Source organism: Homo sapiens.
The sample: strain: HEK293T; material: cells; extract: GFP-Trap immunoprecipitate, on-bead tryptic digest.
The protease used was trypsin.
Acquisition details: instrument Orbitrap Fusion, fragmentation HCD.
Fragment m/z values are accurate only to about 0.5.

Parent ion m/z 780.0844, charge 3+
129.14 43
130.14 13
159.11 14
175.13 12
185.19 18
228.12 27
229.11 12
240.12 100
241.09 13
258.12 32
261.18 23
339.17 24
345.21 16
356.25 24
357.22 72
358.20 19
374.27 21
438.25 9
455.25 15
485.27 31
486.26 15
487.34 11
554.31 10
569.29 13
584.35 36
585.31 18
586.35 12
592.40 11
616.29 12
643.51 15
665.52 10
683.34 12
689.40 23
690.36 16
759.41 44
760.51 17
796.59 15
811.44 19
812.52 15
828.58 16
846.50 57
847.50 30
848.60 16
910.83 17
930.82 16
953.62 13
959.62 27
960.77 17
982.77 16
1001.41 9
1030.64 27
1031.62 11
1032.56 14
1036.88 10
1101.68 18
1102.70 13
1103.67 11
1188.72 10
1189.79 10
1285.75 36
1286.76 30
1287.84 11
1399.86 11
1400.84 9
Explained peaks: 261.18 (y_2), 374.27 (y_3), 487.34 (y_4), 759.41 (y_7), 846.50 (y_8), 959.62 (y_9), 1030.64 (y_10), 1101.68 (y_11), 1188.72 (y_12), 1285.75 (y_13), 643.51 (y_13(2+)), 1399.86 (y_14), 258.12 (b_2), 357.22 (b_3), 485.27 (b_4), 584.35 (b_5), 811.44 (b_7), 129.14 (y_1-H2O), 356.25 (y_3-H2O), 828.58 (y_8-H2O), 240.12 (b_2-H2O), 339.17 (b_3-H2O), 358.20 (b_3 isotope), 585.31 (b_5 isotope), 760.51 (y_7 isotope), 847.50 (y_8 isotope), 960.77 (y_9 isotope), 1031.62 (y_10 isotope), 1102.70 (y_11 isotope), 1286.76 (y_13 isotope), 1400.84 (y_14 isotope)
Interpretation: [Acetyl]-SQVQVQVQNPSAALSGSQILNK - confident
Modified residues: acetylation on the N-terminus
Elemental formula: C99H168N30O35
Calculated monoisotopic mass: 2337.2288 Da
Intensity explained: 65%
Backbone bonds with an ion: 16 of 21
Source protein: Double-stranded RNA-binding protein Staufen homolog 1 (STAU1, O95793)
Location: 2-23
Taxon: Homo sapiens
Precursor neutral mass: 2337.231 Da
Order not shown by the fragments: S1-Q2, Q6-V7, G16-Q18, N21-K22